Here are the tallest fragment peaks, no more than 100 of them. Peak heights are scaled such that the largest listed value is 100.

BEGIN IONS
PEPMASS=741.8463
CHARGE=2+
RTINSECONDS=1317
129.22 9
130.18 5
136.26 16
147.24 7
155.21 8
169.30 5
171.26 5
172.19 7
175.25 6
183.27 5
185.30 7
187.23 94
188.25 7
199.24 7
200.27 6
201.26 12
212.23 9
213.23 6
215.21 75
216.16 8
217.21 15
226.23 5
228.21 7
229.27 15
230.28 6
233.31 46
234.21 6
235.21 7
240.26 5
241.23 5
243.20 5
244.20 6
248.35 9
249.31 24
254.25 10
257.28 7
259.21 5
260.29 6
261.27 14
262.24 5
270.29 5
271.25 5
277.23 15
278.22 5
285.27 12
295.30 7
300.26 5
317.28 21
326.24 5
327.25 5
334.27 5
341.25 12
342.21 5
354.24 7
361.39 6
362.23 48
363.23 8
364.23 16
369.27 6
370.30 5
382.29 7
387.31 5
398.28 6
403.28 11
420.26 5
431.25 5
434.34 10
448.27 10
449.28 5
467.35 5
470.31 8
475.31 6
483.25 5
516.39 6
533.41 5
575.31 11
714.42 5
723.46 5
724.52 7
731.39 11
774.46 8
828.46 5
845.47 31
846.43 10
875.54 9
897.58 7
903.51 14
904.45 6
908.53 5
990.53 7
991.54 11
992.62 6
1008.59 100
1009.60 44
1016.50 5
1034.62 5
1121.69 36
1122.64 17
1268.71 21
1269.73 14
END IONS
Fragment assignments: 136.26 = imm Y | 187.23 = a2 | 215.21 = b2 | 217.21 = y2-H2O | 235.21 = y2 | 334.27 = a3 | 362.23 = b3 | 363.23 = b3 isotope | 364.23 = y3 | 475.31 = b4 | 575.31 = y5 | 714.42 = y6-NH3 | 731.39 = y6 | 828.46 = y7-NH3 | 845.47 = y7 | 846.43 = y7 isotope | 908.53 = b7 | 990.53 = y8-H2O | 991.54 = y8-NH3 | 992.62 = y8-NH3 isotope | 1008.59 = y8 | 1009.60 = y8 isotope | 1121.69 = y9 | 1122.64 = y9 isotope | 1268.71 = y10 | 1269.73 = y10 isotope
Sequence: DVFIYNRPNEES
P(correct): 0.99
Alternatives: -
Mods: none; Chemical formula: C65H95N17O23; Calculated mass: 1481.6787 Da; Mass error: -0.4 ppm; Intensity explained: 51%; Bonds covered: 8 of 11; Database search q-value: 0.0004; Protein match: Hexamerin 70c (Hex70c, A0A8U1C2Y4); Location: 672-683; Neutral mass: 1481.678 Da; Residues the ladder does not order: D1-V2, P8-N9, E11-S12

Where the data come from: The sample was prepared from Apis mellifera. Proteolysis: trypsin. Fragmentation was carried out by HCD, with Orbitrap Exploris 240 as the instrument. Fragments were measured at unit resolution, so match them within 0.5 m/z.